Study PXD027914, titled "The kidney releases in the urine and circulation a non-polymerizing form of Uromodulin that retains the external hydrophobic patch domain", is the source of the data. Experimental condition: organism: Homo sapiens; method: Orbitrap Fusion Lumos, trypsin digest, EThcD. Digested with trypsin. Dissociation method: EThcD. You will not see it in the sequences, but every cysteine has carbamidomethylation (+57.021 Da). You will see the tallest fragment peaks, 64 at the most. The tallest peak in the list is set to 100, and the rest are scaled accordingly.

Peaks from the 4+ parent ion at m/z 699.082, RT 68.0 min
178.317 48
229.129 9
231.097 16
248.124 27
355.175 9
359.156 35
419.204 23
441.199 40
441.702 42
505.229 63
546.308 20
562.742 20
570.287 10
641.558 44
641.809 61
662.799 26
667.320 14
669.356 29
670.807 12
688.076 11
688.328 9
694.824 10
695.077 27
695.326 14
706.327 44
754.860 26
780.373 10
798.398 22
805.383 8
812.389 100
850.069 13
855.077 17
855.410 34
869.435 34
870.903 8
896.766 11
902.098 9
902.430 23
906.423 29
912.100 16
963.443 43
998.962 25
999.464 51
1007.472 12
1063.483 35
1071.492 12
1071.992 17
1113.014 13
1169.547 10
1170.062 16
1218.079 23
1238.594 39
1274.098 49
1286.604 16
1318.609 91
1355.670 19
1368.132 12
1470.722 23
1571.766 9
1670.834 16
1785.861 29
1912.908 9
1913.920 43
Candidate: TEQPPVEANAMTLATVDQDGRPHCR
Reliability: 0.99
Calculated mass: 2792.2970 Da; Bonds covered: 21 of 24; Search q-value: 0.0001; Neutral mass: 2792.299 Da; Residues whose order the peaks leave open: T1-E2, D19-G20, R21-P22
Peak labels:
231.10 → b(2)
248.12 → c(2)
355.18 → z(5)++
359.16 → b(3)
441.20 → z(7)++
441.70 → z(7)++ M+1
505.23 → z(8)++
562.74 → z(9)++
570.29 → c(5)
641.56 → y(23)++++
641.81 → y(23)++++ M+1
662.80 → z(11)++
669.36 → c(6)
670.81 → y(11)++
694.82 → precursor-NH3++++
695.08 → precursor-NH3++++ M+1
695.33 → precursor-NH3++++ M+2
706.33 → y(12)++
754.86 → z(13)++
798.40 → c(7)
805.38 → z(14)++
812.39 → y(22)+++
855.08 → y(23)+++
855.41 → y(23)+++ M+1
869.44 → c(8)
870.90 → z(15)++
906.42 → z(16)++
963.44 → z(17)++
998.96 → z(18)++
999.46 → z(18)++ M+1
1063.48 → z(19)++
1071.49 → y(19)++
1071.99 → y(19)++ M+1
1169.55 → y(21)++
1170.06 → c(22)++
1218.08 → y(22)++
1238.59 → c(23)++
1274.10 → z(23)++
1286.60 → c(12)
1318.61 → c(24)++
1470.72 → c(14)
1571.77 → c(15)
1670.83 → c(16)
1785.86 → c(17)
1912.91 → c(18)-H
1913.92 → c(18)